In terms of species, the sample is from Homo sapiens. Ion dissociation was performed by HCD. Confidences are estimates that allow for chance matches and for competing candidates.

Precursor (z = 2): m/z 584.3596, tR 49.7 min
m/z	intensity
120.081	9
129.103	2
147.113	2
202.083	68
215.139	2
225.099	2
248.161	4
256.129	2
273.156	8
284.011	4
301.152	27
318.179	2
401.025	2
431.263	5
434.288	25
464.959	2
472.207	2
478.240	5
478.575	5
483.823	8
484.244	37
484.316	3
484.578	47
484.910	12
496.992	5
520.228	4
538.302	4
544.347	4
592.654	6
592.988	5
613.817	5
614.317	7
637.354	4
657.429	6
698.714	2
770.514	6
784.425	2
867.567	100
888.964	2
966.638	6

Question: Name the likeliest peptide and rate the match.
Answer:
1. SNVPILILGNK (confident, 99%)

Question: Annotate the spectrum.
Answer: y1 at 147.113, y3 at 318.179, y4 at 431.263, y5 at 544.347, y6 at 657.429, y7 at 770.514, y8 at 867.567, y8++ at 434.288, y9 at 966.638, y9++ at 483.823, b2 at 202.083, b3 at 301.152, y1-H2O at 129.103, a3 at 273.156